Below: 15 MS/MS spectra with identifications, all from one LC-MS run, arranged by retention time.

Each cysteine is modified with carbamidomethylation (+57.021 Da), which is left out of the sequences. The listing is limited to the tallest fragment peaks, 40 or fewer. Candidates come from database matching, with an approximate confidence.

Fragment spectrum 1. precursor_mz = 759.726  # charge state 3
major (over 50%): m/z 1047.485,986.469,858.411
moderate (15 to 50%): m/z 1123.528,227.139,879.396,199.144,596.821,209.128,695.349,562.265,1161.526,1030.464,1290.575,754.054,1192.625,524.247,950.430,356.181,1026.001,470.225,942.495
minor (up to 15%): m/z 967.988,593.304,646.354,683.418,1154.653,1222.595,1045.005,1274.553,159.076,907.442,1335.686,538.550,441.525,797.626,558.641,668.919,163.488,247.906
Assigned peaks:
y(8): 986.469
y(7): 858.411
y(9): 1123.528
y(6): 695.349
y(9)(2+): 562.265
p-NH3(3+): 754.054
b(8): 942.495
y(16)(2+): 967.988
b(11)(2+): 646.354
b(10): 1154.653
y(10): 1222.595
y(11): 1335.686
Proposed peptides: {"KVDEKENVLVHQYGFQTSR": "probable, 90%"}
Chemical formula: C100H157N29O32
Source protein: Uncharacterized protein (Fjoh_2059, A5FI83)
Residues the ladder does not order: K1-D3, E4-V8, G14-R19

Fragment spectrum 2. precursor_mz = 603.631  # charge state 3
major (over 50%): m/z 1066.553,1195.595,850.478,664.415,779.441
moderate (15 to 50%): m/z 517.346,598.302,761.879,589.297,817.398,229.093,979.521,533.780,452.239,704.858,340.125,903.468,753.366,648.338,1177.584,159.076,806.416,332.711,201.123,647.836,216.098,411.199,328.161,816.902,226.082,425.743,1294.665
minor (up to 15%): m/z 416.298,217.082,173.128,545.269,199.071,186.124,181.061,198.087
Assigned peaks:
y(9): 1066.553
y(10): 1195.595
y(7): 850.478
y(5): 664.415
y(6): 779.441
y(4): 517.346
y(10)(2+): 598.302
y(13)(2+): 761.879
y(10)-H2O(2+): 589.297
y(14)-NH3(2+): 817.398
internal NN: 229.093
y(8): 979.521
y(9)(2+): 533.780
y(12)(2+): 704.858
y(13)-NH3(2+): 753.366
y(11)(2+) M+1: 648.338
y(10)-H2O: 1177.584
b(2): 159.076
y(5)(2+): 332.711
y(11)(2+): 647.836
internal SQ: 216.098
internal NNV: 328.161
y(14)-H2O(2+): 816.902
y(7)(2+): 425.743
y(11): 1294.665
y(3): 416.298
internal ES: 217.082
internal ES-H2O: 199.071
internal SQ-H2O: 198.087
Proposed peptides: {"ASQNNVESEADFTLRK": "confident, 99%"}
Chemical formula: C75H121N23O29
Source protein: YD repeat protein (Fjoh_0606, A5FMC0)
Residues the ladder does not order: A1-S2, L14-K16

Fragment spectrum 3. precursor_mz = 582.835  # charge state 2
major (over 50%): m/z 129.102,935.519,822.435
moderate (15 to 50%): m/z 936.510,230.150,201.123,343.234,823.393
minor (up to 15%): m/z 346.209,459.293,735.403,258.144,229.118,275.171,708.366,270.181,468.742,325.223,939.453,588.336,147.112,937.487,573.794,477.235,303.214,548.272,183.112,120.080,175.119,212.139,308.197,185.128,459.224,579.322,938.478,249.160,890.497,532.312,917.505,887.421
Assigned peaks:
y(1)-H2O: 129.102
y(8): 935.519
y(7): 822.435
b(2): 230.150
internal LS: 201.123
b(3): 343.234
y(3): 346.209
y(4): 459.293
y(6): 735.403
y(2)-NH3: 258.144
y(2): 275.171
b(3)-H2O: 325.223
y(5): 588.336
y(1): 147.112
internal LSFE: 477.235
internal LS-H2O: 183.112
imm F: 120.080
b(2)-H2O: 212.139
internal LA: 185.128
b(8): 890.497
y(9)(2+): 532.312
y(8)-H2O: 917.505
Proposed peptides: {"TKLSFELAQK": "confident, 99%"}
Chemical formula: C53H89N13O16
Source protein: Aspartate carbamoyltransferase catalytic subunit (pyrB, A5FB79)
Residues the ladder does not order: none

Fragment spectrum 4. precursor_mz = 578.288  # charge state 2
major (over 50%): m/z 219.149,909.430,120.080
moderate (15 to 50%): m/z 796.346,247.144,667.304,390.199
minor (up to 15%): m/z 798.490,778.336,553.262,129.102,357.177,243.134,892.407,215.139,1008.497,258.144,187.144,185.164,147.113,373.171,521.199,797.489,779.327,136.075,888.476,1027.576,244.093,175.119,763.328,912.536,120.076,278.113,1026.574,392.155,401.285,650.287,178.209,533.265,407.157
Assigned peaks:
a(2): 219.149
y(7): 909.430
imm F: 120.080
y(6): 796.346
b(2): 247.144
y(5): 667.304
y(3): 390.199
y(6)-H2O: 778.336
y(4): 553.262
y(1)-H2O: 129.102
internal IEN: 357.177
internal IE: 243.134
y(7)-NH3: 892.407
internal IE-CO: 215.139
y(8): 1008.497
y(2)-H2O: 258.144
y(1): 147.113
y(3)-NH3: 373.171
internal ENYN: 521.199
y(6)-NH3: 779.327
imm Y: 136.075
internal EN: 244.093
internal NY: 278.113
internal NYN: 392.155
internal ENY: 407.157
Proposed peptides: {"FVIENYNEK": "confident, 99%"}
Chemical formula: C53H78N12O17
Source protein: beta-N-acetylhexosaminidase (Fjoh_4808, A5FAG5)
Residues the ladder does not order: N7-E8

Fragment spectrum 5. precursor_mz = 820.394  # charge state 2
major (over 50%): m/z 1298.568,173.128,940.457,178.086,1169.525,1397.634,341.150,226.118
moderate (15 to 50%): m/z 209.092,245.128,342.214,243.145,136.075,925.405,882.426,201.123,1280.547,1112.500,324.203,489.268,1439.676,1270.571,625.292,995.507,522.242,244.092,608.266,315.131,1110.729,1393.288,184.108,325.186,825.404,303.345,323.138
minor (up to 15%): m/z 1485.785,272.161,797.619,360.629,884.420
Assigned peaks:
y(12): 1298.568
internal SI-CO: 173.128
y(8): 940.457
y(11): 1169.525
y(13): 1397.634
b(2)-NH3: 226.118
b(3): 342.214
b(2): 243.145
internal SI: 201.123
y(12)-H2O: 1280.547
y(10): 1112.500
b(3)-H2O: 324.203
internal EGG: 244.092
b(3)-NH3: 325.186
internal ITG: 272.161
Proposed peptides: {"NKVEGGDFMSITGER": "probable, 90%"}
Chemical formula: C68H110N20O25S
Source protein: Uncharacterized protein (Fjoh_2059, A5FI83)
Residues the ladder does not order: N1-K2, G6-D7, F8-R15

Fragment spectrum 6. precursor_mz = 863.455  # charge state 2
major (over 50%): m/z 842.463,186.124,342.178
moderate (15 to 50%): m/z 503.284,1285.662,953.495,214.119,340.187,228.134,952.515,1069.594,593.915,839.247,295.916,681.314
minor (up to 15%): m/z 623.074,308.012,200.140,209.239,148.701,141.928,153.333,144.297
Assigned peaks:
y(7): 842.463
a(2): 186.124
b(3): 342.178
y(4): 503.284
y(11): 1285.662
y(8)-NH3: 953.495
b(2): 214.119
internal PEI: 340.187
internal VQ: 228.134
y(8)-H2O: 952.515
y(9): 1069.594
internal VQ-CO: 200.140
Proposed peptides: {"NVQVESVQPEIIENK": "probable, 90%"}
Chemical formula: C74H124N20O27
Source protein: Uncharacterized protein (Fjoh_3246, A5FEV3)
Residues the ladder does not order: N1-V2, E5-S6, V7-Q8, P9-I11, I12-K15

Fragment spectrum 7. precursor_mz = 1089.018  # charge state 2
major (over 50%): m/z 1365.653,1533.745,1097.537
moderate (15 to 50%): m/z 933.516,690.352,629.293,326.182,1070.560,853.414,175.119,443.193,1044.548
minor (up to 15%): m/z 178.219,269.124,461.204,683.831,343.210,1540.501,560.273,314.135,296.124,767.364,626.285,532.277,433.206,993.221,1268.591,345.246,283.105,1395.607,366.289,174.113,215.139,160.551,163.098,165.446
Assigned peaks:
y(13): 1365.653
y(15): 1533.745
y(10): 1097.537
y(7): 690.352
y(8): 853.414
y(1): 175.119
internal PGN: 269.124
y(12): 1268.591
b(2): 215.139
Proposed peptides: {"LTEDGQPAPGNPFYGSGSVQR": "probable, 90%"}
Chemical formula: C94H141N27O33
Source protein: Carbohydrate binding module family 6 protein (Fjoh_3324, A5FEN6)
Residues the ladder does not order: L1-T2, E3-Q6, P7-A8, G10-N11, P12-F13, G15-Q20

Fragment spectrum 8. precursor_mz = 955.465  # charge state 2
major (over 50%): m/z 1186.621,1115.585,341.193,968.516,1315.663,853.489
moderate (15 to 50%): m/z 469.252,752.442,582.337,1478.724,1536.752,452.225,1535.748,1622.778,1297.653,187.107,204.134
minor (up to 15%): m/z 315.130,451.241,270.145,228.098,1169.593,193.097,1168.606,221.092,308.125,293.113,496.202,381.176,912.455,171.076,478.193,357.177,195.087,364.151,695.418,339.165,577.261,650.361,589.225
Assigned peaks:
y(11): 1186.621
y(10): 1115.585
y(3): 341.193
y(9): 968.516
y(12): 1315.663
y(8): 853.489
y(4): 469.252
y(7): 752.442
y(5): 582.337
y(13): 1478.724
y(14) M+1: 1536.752
y(4)-NH3: 452.225
y(14): 1535.748
y(15): 1622.778
y(12)-H2O: 1297.653
b(2): 187.107
y(2): 204.134
y(4)-H2O: 451.241
b(3)-H2O: 270.145
y(11)-NH3: 1169.593
internal GY-CO: 193.097
y(11)-H2O: 1168.606
internal GY: 221.092
internal SGY: 308.125
internal YE: 293.113
b(4)-H2O: 357.177
internal HG: 195.087
internal YEA: 364.151
y(6): 695.418
b(6)-H2O: 577.261
Proposed peptides: {"VSTSGYEAFDTGLLQHGK": "confident, 99%"}
Chemical formula: C84H128N22O29
Source protein: 3-hydroxyacyl-CoA dehydrogenase, NAD-binding (Fjoh_4753, A5FAL7)
Residues the ladder does not order: V1-S2, G17-K18

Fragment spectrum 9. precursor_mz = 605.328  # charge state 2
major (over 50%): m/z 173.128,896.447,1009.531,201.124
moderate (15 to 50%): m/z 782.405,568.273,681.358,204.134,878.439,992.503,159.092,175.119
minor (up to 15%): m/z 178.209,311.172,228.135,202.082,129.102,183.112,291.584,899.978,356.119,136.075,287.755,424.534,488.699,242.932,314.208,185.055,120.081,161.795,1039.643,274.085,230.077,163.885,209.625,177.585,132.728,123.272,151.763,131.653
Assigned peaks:
a(2): 173.128
y(7): 896.447
y(8): 1009.531
b(2): 201.124
y(6): 782.405
y(5): 681.358
y(7)-H2O: 878.439
y(8)-NH3: 992.503
internal LN: 228.135
y(1)-H2O: 129.102
b(2)-H2O: 183.112
imm Y: 136.075
b(3): 314.208
Proposed peptides: {"SILNTDQYKK": "probable, 90%"}
Chemical formula: C53H88N14O18
Source protein: LTXXQ motif family protein (Fjoh_1915, A5FIM4)
Residues the ladder does not order: S1-I2, D6-K10

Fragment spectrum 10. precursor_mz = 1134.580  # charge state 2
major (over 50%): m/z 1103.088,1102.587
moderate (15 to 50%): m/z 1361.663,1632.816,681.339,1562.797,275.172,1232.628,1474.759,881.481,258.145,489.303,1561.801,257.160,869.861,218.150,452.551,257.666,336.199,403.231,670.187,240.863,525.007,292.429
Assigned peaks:
p-CH4SO(2+) M+1: 1103.088
p-CH4SO(2+): 1102.587
b(12): 1361.663
b(15): 1632.816
b(12)(2+): 681.339
b(14) M+1: 1562.797
y(2): 275.172
b(11): 1232.628
b(13): 1474.759
y(2)-NH3: 258.145
y(4): 489.303
b(14): 1561.801
y(2)-H2O: 257.160
Proposed peptides: {"VDIDGRLYTAQELSAM[+15.9949]TLQK": "probable, 90%"}
Chemical formula: C97H162N26O34S
Source protein: Chaperone protein DnaK (dnaK, A5FGL1)
Residues the ladder does not order: V1-Q11, T17-L18, Q19-K20

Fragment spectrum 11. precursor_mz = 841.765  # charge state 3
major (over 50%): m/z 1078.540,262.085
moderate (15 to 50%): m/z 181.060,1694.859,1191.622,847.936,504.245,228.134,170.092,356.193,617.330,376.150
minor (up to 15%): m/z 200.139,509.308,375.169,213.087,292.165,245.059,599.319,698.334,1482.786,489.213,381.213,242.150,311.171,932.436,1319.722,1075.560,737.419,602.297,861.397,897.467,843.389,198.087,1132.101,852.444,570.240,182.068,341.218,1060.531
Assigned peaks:
y(9): 1078.540
b(2): 262.085
y(14): 1694.859
y(10): 1191.622
y(14)(2+): 847.936
internal PDYK: 504.245
internal IN: 228.134
internal NLQ: 356.193
internal PDYKL: 617.330
internal PDY: 376.150
y(2)-H2O: 200.139
y(4): 509.308
b(3): 375.169
internal PD: 213.087
internal YK: 292.165
b(2)-NH3: 245.059
internal PEDLDK: 698.334
y(12): 1482.786
b(4): 489.213
y(3): 381.213
internal LQ: 242.150
b(3)-CH4SO: 311.171
y(11): 1319.722
y(6): 737.419
b(5): 602.297
y(15)(2+): 897.467
b(2)-CH4SO: 198.087
y(7): 852.444
internal PEDLD: 570.240
internal INL: 341.218
y(9)-H2O: 1060.531
Proposed peptides: {"NM[+15.9949]INLQVPDYKLPEDLDKYAK": "confident, 99%"}
Chemical formula: C113H179N27O36S
Source protein: YD repeat protein (Fjoh_0606, A5FMC0)
Residues the ladder does not order: N1-M2, P8-D9, P13-E14, L16-D17, Y19-K21

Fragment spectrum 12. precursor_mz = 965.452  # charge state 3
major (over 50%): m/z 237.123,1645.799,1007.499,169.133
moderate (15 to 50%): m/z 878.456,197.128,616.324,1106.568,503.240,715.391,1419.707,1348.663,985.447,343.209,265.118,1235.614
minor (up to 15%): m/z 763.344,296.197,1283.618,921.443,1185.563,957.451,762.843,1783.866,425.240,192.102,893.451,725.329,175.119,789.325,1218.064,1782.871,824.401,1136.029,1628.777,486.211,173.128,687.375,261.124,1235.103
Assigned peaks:
a(2): 237.123
y(14): 1645.799
y(8): 1007.499
internal PV-CO: 169.133
y(7): 878.456
internal PV: 197.128
y(5): 616.324
y(9): 1106.568
y(4): 503.240
y(6): 715.391
y(12): 1419.707
y(11): 1348.663
y(3): 343.209
b(2): 265.118
internal PVV: 296.197
b(10)-CH4SO: 1185.563
y(15) M+1: 1783.866
internal PVVE: 425.240
y(1): 175.119
y(15): 1782.871
y(14)-NH3: 1628.777
y(4)-NH3: 486.211
internal YP: 261.124
Proposed peptides: {"TYPVVEM[+15.9949]EFHPEANQVEYVICPAR": "confident, 99%"}
Chemical formula: C129H192N32O40S2
Source protein: N5-carboxyaminoimidazole ribonucleotide synthase (purK, A5FMW2)
Residues the ladder does not order: T1-Y2, P3-F9, P11-E12, N14-Q15, P22-A23

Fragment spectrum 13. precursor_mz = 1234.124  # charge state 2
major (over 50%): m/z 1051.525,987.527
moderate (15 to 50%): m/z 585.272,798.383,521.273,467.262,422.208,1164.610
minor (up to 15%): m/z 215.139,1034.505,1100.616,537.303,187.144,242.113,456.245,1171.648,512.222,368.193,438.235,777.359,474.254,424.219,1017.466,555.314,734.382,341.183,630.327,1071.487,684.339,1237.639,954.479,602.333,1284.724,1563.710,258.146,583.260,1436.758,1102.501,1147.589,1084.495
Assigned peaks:
y(9): 1051.525
y(9)-CH4SO: 987.527
y(4): 585.272
y(6): 798.383
y(4)-CH4SO: 521.273
internal PGVNV: 467.262
y(3): 422.208
y(10): 1164.610
b(2): 215.139
y(9)-NH3: 1034.505
y(10)-CH4SO: 1100.616
a(2): 187.144
b(5)-H2O: 456.245
y(11)-CH4SO: 1171.648
internal PGVN: 368.193
b(5): 474.254
b(6)-H2O: 555.314
y(6)-CH4SO: 734.382
internal PGVNVY: 630.327
y(5): 684.339
y(8): 954.479
y(12)-CH4SO: 1284.724
y(2)-NH3: 258.146
b(11)-NH3: 1102.501
y(10)-NH3: 1147.589
Proposed peptides: {"TITGTVTDENSIALPGVNVYM[+15.9949]QK": "probable, 90%"}
Chemical formula: C106H175N27O38S
Source protein: von Willebrand factor, type A (Fjoh_5035, A5F9T1)
Residues the ladder does not order: T1-I2, T3-T5, V6-A13, G16-V17, M21-K23

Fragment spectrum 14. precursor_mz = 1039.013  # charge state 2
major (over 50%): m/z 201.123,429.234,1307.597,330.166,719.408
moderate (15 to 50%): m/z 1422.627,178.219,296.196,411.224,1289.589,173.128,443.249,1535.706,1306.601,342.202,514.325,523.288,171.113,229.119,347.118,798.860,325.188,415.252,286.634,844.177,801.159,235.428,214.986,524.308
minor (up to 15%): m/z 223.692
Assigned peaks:
b(2): 201.123
b(4): 429.234
y(11): 1307.597
internal TLD: 330.166
y(6): 719.408
y(12): 1422.627
b(3)-H2O: 296.196
b(4)-H2O: 411.224
y(11)-H2O: 1289.589
a(2): 173.128
internal TLDI: 443.249
y(13): 1535.706
internal LDI: 342.202
y(4): 523.288
internal LD: 229.119
internal PVQ: 325.188
b(5)-H2O: 524.308
Proposed peptides: {"VTLDIIDPDTDCPVQFTK": "probable, 90%"}
Chemical formula: C91H145N21O32S
Source protein: Two component regulator three Y domain protein (Fjoh_0602, A5FMD2)
Residues the ladder does not order: V1-T2, L3-D4, P8-C12, P13-V14, Q15-K18

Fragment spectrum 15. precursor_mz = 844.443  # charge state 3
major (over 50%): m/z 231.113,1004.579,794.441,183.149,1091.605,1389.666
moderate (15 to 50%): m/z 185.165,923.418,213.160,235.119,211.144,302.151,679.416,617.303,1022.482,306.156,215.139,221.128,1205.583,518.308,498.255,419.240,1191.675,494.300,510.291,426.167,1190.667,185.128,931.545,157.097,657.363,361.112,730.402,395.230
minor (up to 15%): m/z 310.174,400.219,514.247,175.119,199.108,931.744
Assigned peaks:
b(2)-H2O: 231.113
y(9): 1004.579
y(7): 794.441
y(10): 1091.605
b(3)-H2O: 302.151
y(6): 679.416
a(2): 221.128
internal PITGE: 498.255
y(4): 494.300
internal YFD: 426.167
y(3): 395.230
internal DGKV: 400.219
Proposed peptides: {"FTAPITGEYFDVVSPIDGKVFTK": "probable, 90%"}
Chemical formula: C120H179N25O35
Source protein: Aldehyde dehydrogenase (Fjoh_2967, A5FFM7)
Residues the ladder does not order: F1-V13, P15-I16, G18-K19, F21-K23

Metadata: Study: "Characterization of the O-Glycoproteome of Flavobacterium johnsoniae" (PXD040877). Source organism: Flavobacterium johnsoniae UW101. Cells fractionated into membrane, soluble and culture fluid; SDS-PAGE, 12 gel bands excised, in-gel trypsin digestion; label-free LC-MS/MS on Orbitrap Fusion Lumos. The sample: strain: UW101; extract: SDS-PAGE gel bands, trypsin digest. The sample was digested using trypsin. Spectra from Orbitrap Fusion Lumos.